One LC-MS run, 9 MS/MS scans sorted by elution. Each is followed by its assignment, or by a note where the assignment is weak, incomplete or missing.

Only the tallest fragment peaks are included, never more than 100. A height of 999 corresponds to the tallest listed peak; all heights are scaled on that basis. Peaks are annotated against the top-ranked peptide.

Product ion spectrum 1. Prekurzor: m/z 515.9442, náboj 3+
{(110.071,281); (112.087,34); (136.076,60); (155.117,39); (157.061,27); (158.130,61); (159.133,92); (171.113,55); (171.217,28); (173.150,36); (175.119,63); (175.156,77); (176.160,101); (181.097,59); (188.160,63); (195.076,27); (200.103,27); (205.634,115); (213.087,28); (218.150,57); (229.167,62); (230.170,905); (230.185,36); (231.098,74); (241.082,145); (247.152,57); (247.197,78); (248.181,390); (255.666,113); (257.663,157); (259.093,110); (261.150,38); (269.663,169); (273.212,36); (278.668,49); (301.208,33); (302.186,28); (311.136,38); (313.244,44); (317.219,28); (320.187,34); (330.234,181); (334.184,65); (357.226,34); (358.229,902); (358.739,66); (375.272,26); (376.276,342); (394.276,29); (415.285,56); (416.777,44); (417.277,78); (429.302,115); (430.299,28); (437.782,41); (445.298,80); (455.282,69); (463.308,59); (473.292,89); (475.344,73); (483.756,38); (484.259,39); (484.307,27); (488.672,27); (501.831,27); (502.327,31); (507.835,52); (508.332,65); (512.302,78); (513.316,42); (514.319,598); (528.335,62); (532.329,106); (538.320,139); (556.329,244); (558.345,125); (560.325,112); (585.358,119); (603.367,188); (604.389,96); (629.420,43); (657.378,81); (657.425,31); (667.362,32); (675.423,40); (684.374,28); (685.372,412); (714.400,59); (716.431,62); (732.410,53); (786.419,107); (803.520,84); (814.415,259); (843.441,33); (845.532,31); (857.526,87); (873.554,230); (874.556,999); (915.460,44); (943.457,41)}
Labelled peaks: {"376.28": "y1 +K[TMT6plex]", "463.31": "y2 +S", "532.33": "y3 +S[Dehydrated]", "603.37": "y4 +A", "302.19": "y4++", "732.41": "y5 +E", "358.23": "b1 +[TMT6plex]-Q", "455.28": "b2 +P", "556.33": "b3 +T", "685.37": "b4 +E", "814.42": "b5 +E", "943.46": "b6 +E", "445.30": "y2-H2O", "514.32": "y3-H2O", "257.66": "y3-H2O++", "585.36": "y4-H2O", "714.40": "y5-H2O", "843.44": "y6-H2O", "538.32": "b3-H2O", "667.36": "b4-H2O", "330.23": "a1", "528.34": "a3", "657.38": "a4", "786.42": "a5", "915.46": "a6", "230.17": "cleaved tag"}
Putative peptide: [TMT6plex]-QPTEEEAS[Dehydrated]SK[TMT6plex] [75%]; alternatively [TMT6plex]-QPTEEEASS[Dehydrated]K[TMT6plex] [10%]
From protein: Splicing factor 3A subunit 1 (SF3A1, Q15459)
Position in protein: 21-30

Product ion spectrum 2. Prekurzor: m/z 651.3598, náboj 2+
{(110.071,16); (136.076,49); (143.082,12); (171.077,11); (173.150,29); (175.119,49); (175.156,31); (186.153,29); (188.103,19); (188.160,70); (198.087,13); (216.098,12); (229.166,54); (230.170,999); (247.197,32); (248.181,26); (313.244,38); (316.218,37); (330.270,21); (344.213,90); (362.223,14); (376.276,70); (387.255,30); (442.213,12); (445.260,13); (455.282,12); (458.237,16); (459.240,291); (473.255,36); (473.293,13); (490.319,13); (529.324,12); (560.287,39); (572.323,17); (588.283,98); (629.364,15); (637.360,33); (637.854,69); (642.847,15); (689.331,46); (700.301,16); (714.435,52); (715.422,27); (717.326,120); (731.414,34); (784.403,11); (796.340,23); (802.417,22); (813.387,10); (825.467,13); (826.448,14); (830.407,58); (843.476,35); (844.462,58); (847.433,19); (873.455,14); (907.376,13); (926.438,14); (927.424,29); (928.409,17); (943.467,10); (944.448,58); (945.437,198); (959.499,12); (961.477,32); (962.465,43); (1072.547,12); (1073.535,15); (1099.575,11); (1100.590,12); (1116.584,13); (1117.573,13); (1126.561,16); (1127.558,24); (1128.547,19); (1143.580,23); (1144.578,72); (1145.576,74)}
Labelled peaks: none made
Putative peptide: none found

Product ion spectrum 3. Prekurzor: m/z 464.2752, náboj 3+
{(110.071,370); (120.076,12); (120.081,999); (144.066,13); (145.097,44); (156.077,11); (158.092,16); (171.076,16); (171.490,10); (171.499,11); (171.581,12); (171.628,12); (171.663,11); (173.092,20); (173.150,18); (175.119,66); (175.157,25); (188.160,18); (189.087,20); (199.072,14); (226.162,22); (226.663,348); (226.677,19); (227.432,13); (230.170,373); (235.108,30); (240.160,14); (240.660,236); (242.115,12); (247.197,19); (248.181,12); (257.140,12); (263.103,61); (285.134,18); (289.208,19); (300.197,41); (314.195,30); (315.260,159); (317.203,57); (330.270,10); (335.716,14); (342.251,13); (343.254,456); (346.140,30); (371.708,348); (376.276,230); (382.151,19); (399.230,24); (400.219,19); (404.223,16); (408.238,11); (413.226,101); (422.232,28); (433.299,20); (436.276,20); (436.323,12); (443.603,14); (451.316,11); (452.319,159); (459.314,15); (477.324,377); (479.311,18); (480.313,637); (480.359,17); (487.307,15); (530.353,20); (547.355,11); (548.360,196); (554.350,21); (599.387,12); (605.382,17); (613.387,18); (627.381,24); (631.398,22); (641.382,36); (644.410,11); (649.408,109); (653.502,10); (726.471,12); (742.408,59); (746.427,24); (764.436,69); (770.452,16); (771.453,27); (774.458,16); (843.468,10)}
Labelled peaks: {"376.28": "y1 +K[TMT6plex]", "477.32": "y2 +T", "548.36": "y3 +A", "649.41": "y4 +T", "764.44": "y5 +D", "343.25": "b1 +[TMT6plex]-L", "480.31": "b2 +H", "240.66": "b2++", "627.38": "b3 +F", "314.20": "b3++", "742.41": "b4 +D", "371.71": "b4++", "422.23": "b5++ +T", "459.31": "y2-H2O", "530.35": "y3-H2O", "631.40": "y4-H2O", "746.43": "y5-H2O", "413.23": "b5-H2O++", "315.26": "a1", "452.32": "a2", "599.39": "a3", "145.10": "int(TA-CO)", "173.09": "int(TA)", "235.11": "int(FD-CO)", "257.14": "int(HF-CO)", "263.10": "int(FD)", "285.13": "int(HF)", "110.07": "Imm-H", "120.08": "Imm-F", "230.17": "cleaved tag"}
Putative peptide: [TMT6plex]-LHFDTATK[TMT6plex] [99%]
Formula: C58[13C]8H105N13[15N]2O17
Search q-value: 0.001
From protein: Nuclear pore complex protein Nup205 (NUP205, Q92621)
Position in protein: 1170-1177
Residues the ladder does not order: none

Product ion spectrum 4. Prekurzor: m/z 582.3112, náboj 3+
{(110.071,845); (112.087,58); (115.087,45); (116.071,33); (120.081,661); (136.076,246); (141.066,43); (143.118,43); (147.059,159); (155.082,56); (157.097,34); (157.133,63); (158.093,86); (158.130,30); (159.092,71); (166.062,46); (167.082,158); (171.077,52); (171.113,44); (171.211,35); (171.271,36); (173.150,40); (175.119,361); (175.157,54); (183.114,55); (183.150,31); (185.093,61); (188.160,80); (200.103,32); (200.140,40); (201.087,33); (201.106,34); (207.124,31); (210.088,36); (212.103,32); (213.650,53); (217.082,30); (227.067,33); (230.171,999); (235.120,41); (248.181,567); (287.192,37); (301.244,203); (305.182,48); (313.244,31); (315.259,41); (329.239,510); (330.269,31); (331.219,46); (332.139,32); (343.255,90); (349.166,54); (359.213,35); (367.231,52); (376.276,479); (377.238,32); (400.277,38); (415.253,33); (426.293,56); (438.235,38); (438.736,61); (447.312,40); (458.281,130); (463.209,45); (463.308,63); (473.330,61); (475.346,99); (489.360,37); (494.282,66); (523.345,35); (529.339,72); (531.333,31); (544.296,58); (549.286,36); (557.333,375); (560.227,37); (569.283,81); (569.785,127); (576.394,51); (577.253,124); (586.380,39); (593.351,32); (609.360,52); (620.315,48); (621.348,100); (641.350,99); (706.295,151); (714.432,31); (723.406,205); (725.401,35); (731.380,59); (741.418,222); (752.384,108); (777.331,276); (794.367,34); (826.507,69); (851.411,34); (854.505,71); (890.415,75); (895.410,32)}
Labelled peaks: {"175.12": "y1 +R", "349.17": "y2 +C[+71.0371]", "463.21": "y3 +N", "577.25": "y4 +N", "706.30": "y5 +E", "777.33": "y6 +A", "890.42": "y7 +I", "329.24": "b1 +[+229.1629]-V", "426.29": "b2 +P", "557.33": "b3 +M", "741.42": "b5 +PS", "854.51": "b6 +L", "158.09": "y1-NH3", "332.14": "y2-NH3", "560.23": "y4-NH3", "723.41": "b5-H2O", "301.24": "a1", "529.34": "a3", "826.51": "a6", "112.09": "Imm-R-NH3", "230.17": "cleaved tag"}
Putative peptide: [+229.1629]-VPMPSLIAENNC[+71.0371]R with an M+1 precursor [90%]
From protein: Biorientation of chromosomes in cell division protein 1-like 1 (BOD1L1, Q8NFC6)
Position in protein: 2373-2385

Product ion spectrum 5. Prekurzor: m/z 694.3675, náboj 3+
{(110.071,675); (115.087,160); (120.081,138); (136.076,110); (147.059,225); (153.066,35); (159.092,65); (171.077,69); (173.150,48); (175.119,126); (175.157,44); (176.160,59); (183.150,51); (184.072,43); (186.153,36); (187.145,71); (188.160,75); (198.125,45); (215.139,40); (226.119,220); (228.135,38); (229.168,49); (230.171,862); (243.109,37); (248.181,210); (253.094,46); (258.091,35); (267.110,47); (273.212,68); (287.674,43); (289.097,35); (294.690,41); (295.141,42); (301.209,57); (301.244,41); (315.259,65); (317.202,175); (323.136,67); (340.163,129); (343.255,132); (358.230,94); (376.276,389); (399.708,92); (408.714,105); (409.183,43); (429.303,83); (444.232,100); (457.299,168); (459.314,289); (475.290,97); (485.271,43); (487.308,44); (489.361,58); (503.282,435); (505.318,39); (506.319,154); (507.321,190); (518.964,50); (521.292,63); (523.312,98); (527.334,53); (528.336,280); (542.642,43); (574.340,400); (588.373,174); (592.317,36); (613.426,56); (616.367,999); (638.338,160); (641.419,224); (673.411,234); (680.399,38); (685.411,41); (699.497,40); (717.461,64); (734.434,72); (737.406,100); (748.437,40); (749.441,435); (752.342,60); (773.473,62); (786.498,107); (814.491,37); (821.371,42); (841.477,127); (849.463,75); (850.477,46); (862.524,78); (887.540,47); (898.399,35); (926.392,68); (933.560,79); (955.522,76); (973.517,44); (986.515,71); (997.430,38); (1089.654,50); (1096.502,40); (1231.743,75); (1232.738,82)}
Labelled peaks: {"376.28": "y1 +K[+229.1629]", "523.31": "y2 +M[+15.9949]", "638.34": "y3 +D", "737.41": "y4 +V", "317.20": "b1 +[+229.1629]-S", "503.28": "b2 +W", "616.37": "b3 +L", "841.48": "b5 +PQ", "955.52": "b6 +N", "459.31": "y2-CH4SO", "574.34": "y3-CH4SO", "673.41": "y4-CH4SO", "786.50": "y5-CH4SO", "887.54": "y6-CH4SO", "485.27": "b2-H2O", "475.29": "a2", "588.37": "a3", "340.16": "int(PQN)", "159.09": "Imm-W", "230.17": "cleaved tag"}
Putative peptide: [+229.1629]-SWLPQNC[+71.0371]TLVDM[+15.9949]K[+229.1629] with an M+1 precursor [60%]; alternatively [+229.1629]-SWLPQN[+0.9840]C[+71.0371]TLVDM[+15.9949]K[+229.1629] [30%]
From protein: Bifunctional phosphoribosylaminoimidazole carboxylase/phosphoribosylaminoimidazole succinocarboxamide synthetase (PAICS, P22234)
Position in protein: 179-191

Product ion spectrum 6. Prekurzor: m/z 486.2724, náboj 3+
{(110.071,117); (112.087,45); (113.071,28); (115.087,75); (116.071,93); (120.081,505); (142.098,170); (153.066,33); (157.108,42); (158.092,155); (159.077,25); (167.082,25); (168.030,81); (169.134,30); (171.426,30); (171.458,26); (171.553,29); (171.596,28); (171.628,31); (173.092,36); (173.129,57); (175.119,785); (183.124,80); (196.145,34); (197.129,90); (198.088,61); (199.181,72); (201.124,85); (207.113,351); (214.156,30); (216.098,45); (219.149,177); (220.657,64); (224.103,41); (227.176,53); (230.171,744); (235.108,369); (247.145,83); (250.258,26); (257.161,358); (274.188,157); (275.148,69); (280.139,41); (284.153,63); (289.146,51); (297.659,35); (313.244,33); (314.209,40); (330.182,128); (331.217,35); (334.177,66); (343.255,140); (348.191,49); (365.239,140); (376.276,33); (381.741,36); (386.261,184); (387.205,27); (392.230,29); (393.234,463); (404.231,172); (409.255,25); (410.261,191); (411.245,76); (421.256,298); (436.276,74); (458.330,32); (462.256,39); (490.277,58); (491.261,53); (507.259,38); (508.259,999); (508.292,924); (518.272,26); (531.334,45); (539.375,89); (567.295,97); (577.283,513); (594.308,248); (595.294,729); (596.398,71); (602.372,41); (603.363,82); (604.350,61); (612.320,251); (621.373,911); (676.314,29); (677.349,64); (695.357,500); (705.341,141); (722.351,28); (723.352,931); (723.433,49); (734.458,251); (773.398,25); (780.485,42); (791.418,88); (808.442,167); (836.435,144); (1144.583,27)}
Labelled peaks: {"175.12": "y1 +R", "274.19": "y2 +V", "421.26": "y3 +F", "508.29": "y4 +S", "621.37": "y5 +L", "734.46": "y6 +L", "393.23": "b1 +[TMT6plex]-Y", "508.26": "b2 +N[Deamidated]", "595.29": "b3 +S", "723.35": "b4 +Q", "836.44": "b5 +L", "157.11": "y1-H2O", "158.09": "y1-NH3", "257.16": "y2-NH3", "404.23": "y3-NH3", "490.28": "y4-H2O", "491.26": "y4-NH3", "603.36": "y5-H2O", "604.35": "y5-NH3", "577.28": "b3-H2O", "705.34": "b4-H2O", "365.24": "a1", "567.30": "a3", "695.36": "a4", "808.44": "a5", "173.13": "int(LS-CO)", "198.09": "int(SQ-H2O)", "199.18": "int(LL-CO)", "201.12": "int(LS)", "207.11": "int(SF-CO)", "216.10": "int(SQ)", "219.15": "int(FV-CO)", "227.18": "int(LL)", "235.11": "int(SF)", "247.15": "int(FV)", "314.21": "int(LLS)", "330.18": "int(LSF-H2O)", "334.18": "int(SFV)", "348.19": "int(LSF)", "112.09": "Imm-R-NH3", "120.08": "Imm-F", "230.17": "cleaved tag"}
Putative peptide: [TMT6plex]-YN[Deamidated]SQLLSFVR [99%]
Formula: C64[13C]4H106N15[15N]O19
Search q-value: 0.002
From protein: Transferrin receptor protein 1 (TFRC, P02786)
Position in protein: 614-623
Residues the ladder does not order: none

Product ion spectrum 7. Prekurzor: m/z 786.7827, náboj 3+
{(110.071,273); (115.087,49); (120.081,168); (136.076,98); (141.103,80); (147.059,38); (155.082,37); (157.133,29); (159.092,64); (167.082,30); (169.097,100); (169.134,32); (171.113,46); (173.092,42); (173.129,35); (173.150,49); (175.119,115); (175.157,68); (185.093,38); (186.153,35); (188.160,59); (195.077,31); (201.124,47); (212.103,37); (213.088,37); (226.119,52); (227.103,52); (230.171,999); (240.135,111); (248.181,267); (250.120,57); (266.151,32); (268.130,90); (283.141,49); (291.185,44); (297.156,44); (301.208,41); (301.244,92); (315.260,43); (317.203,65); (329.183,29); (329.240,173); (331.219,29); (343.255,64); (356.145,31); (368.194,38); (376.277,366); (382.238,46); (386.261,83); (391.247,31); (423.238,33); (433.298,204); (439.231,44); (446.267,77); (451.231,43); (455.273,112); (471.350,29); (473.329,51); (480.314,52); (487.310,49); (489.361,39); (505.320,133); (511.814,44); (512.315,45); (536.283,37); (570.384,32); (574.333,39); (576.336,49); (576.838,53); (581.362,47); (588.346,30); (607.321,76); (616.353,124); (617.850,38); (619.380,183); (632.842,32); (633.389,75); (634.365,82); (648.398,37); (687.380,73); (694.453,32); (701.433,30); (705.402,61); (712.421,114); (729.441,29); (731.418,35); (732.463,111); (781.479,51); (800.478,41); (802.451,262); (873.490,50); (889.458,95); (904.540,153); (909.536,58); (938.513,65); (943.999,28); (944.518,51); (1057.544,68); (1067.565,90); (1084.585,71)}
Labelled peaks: {"376.28": "y1 +K[TMT6plex]", "505.32": "y2 +E", "904.54": "y6", "343.26": "b1 +[TMT6plex]-L", "480.31": "b2 +H", "581.36": "b3 +T", "291.19": "b3++", "694.45": "b4 +L", "781.48": "b5 +S", "391.25": "b5++", "909.54": "b6 +Q", "455.27": "b6++", "511.81": "b7++ +I", "576.34": "b8++ +E", "487.31": "y2-H2O", "616.35": "y3-NH3", "382.24": "b5-H2O++", "446.27": "b6-H2O++", "617.85": "b9-H2O++", "315.26": "a1", "329.18": "int(LSQ)", "439.23": "int(HTLS)", "110.07": "Imm-H", "230.17": "cleaved tag", "512.32": "b7++ iso1", "576.84": "b8++ iso1"}
Putative peptide: [TMT6plex]-LHTLSQIETSIATVQEK[TMT6plex] with an M+2 precursor [60%]; alternatively [TMT6plex]-LHTLSQIETSIATVQ[Deamidated]EK[TMT6plex] with an M+1 precursor [25%]
From protein: Serine/threonine-protein kinase SMG1 (SMG1, Q96Q15)
Position in protein: 3233-3249

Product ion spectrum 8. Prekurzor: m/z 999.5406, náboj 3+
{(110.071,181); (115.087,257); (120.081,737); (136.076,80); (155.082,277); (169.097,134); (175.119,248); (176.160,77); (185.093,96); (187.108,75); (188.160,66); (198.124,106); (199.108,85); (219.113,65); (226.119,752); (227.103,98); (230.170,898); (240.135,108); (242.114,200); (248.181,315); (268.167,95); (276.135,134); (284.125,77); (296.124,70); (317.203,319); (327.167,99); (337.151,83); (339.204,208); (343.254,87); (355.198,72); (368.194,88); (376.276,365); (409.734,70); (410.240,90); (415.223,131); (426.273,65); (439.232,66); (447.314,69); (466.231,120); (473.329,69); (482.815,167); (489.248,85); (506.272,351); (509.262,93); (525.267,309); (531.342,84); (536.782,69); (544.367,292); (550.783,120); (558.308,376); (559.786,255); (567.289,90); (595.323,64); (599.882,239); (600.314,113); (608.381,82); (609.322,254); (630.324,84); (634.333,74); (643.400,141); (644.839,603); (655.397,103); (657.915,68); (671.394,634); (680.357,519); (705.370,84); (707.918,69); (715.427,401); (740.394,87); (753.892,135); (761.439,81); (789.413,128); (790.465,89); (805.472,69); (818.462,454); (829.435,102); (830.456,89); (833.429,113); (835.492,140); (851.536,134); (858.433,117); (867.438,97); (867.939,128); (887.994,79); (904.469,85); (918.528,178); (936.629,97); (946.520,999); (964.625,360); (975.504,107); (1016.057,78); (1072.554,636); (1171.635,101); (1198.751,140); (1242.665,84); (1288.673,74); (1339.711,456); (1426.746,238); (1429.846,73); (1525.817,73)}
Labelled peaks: {"175.12": "y1 +R", "506.27": "y4 +PSF", "634.33": "y5 +Q", "705.37": "y6 +A", "833.43": "y7 +Q", "904.47": "y8 +A", "975.50": "y9 +A", "1072.55": "y10 +P", "536.78": "y10++", "1242.67": "y12 +GL", "1339.71": "y13 +P", "1426.75": "y14 +S", "1525.82": "y15 +V", "317.20": "b1 +[TMT6plex]-S", "558.31": "b4 +PGS", "671.39": "b5 +I", "818.46": "b6 +F", "946.52": "b7 +Q", "1171.64": "b9 +PQ", "489.25": "y4-NH3", "643.40": "a5", "790.47": "a6", "918.53": "a7", "240.14": "int(PAA)", "242.11": "int(PGS)", "268.17": "int(PGL)", "339.20": "int(PQL)", "355.20": "int(PGSI)", "368.19": "int(PAAQ)", "410.24": "int(PQLA)", "439.23": "int(PAAQA)", "525.27": "int(PQLAD)", "567.29": "int(PAAQAQ)", "630.32": "int(PGSIFQ)", "120.08": "Imm-F", "230.17": "cleaved tag"}
Putative peptide: [TMT6plex]-SPGSIFQPQLADVSPGLPAAQAQPSFR with an M+1 precursor [90%]
Formula: C132[13C]4H212N35[15N]O40
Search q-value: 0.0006
From protein: Cullin-7 (CUL7, Q14999)
Position in protein: 326-352
Residues the ladder does not order: P2-S4, P8-Q9, L10-D12, G16-L17, P24-F26

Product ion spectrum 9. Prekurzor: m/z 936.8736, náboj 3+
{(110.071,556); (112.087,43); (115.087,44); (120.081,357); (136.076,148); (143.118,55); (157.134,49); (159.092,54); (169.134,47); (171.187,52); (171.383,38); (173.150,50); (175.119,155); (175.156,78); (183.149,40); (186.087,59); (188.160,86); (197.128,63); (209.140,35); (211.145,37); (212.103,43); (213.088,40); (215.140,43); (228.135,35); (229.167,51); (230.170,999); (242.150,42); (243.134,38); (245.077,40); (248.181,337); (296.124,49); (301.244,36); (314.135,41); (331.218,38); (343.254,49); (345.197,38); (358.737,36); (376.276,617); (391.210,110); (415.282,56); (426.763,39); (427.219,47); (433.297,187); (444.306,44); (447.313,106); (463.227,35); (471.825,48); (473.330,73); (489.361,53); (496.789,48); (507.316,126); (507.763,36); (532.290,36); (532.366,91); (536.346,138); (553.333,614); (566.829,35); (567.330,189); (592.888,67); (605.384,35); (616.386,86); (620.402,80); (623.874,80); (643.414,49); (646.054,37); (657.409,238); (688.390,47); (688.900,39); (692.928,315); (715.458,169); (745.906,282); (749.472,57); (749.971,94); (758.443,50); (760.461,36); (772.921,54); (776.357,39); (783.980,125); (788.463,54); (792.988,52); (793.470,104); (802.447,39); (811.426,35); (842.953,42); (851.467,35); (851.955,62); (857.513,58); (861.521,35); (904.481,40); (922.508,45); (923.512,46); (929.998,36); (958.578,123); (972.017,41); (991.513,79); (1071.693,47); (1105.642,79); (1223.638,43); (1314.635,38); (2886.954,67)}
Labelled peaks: {"376.28": "y1 +K[TMT6plex]", "447.31": "y2 +A", "605.38": "y4 +GT", "793.47": "y6 +ST", "922.51": "y7 +E", "358.74": "b2++ +[TMT6plex]-K[TMT6plex]E", "415.28": "b3++ +L", "471.83": "b4++ +L", "1071.69": "b5 +E", "536.35": "b5++", "592.89": "b6++ +L", "657.41": "b7++ +E", "692.93": "b8++ +A", "749.47": "b9++ +L", "792.99": "b10++ +S", "783.98": "b10-H2O++", "230.17": "cleaved tag", "749.97": "b9++ iso1", "923.51": "y7 iso1"}
Putative peptide: [TMT6plex]-K[TMT6plex]ELLELEALSMAVESTGTAK[TMT6plex] with an M+1 precursor [99%]
Formula: C115[13C]12H218N25[15N]3O39S
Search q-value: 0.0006
From protein: Major vault protein (MVP, Q14764)
Position in protein: 704-723
Residues the ladder does not order: K1-E2, M11-V13, S15-T16, G17-T18

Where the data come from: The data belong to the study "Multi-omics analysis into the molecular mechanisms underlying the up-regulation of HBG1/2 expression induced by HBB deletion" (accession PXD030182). The origin of the sample is Homo sapiens. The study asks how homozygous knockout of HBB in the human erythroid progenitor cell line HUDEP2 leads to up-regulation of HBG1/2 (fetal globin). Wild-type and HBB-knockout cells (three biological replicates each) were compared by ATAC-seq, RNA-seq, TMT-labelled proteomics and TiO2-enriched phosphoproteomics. The sample: strain: HUDEP2; material: cells; mixed conditions: wild type and HBB knockout. The proteins underwent trypsin digestion. Precursors were fragmented using HCD; instrument: LTQ Orbitrap.